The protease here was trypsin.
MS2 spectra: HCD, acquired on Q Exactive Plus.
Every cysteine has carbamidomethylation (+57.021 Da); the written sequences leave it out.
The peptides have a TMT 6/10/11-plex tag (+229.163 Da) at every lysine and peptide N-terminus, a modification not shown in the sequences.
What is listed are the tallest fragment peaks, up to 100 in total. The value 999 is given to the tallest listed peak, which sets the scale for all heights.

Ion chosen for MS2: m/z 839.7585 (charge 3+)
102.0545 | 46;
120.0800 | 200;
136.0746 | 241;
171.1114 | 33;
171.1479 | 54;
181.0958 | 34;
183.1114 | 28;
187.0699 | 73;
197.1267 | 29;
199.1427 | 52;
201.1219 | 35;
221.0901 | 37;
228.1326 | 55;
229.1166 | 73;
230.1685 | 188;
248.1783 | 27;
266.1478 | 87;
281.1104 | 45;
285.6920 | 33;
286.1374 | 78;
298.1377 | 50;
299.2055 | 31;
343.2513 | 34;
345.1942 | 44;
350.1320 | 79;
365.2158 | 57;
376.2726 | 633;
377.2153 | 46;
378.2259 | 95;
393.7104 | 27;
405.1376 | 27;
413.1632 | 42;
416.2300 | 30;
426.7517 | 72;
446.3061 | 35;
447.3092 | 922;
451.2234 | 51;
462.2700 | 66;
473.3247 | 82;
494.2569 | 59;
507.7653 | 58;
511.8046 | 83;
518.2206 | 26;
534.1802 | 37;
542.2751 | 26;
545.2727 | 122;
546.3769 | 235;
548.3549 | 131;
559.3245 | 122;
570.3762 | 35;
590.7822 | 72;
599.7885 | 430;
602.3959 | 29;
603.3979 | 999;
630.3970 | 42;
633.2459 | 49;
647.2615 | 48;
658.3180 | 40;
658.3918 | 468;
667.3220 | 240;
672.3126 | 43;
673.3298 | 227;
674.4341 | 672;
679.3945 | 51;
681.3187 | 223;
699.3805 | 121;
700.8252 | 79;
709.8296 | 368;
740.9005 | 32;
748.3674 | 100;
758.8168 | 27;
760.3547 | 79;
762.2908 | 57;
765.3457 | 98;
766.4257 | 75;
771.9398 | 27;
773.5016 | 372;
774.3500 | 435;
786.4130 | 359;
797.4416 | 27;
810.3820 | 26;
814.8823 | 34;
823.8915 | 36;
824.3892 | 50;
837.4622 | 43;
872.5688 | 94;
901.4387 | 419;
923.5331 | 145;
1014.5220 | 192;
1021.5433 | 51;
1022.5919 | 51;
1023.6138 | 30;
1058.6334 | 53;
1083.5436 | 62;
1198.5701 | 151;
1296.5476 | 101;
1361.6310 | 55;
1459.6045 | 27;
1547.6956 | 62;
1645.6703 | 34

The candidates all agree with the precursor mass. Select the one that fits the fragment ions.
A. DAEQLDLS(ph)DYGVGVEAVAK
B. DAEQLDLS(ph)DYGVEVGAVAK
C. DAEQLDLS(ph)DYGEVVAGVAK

C; DAEQLDLS(ph)DYGEVVAGVAK.

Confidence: 99%
Fragment assignments:
y1: 376.2726
y2: 447.3092
y3: 546.3769
y4: 603.3979
y5: 674.4341
y6: 773.5016
y7: 872.5688
y9: 1058.6334
b1: 345.1942
b2: 416.2300
b3: 545.2727
b4: 673.3298
b5: 786.4130
b6: 901.4387
b7: 1014.5220
b9: 1296.5476
b10: 1459.6045
b12: 1645.6703
b8-H3PO4: 1083.5436
b9-H3PO4: 1198.5701
b10-H3PO4: 1361.6310
b12-H3PO4: 1547.6956
internal VA: 171.1114
internal VV-CO: 171.1479
internal GE: 187.0699
internal VV: 199.1427
internal LD-CO: 201.1219
internal YG: 221.0901
internal VAG: 228.1326
internal LD: 229.1166
internal GEV: 286.1374
internal YGE: 350.1320
immonium E: 102.0545
immonium Y: 136.0746
cleaved tag: 230.1685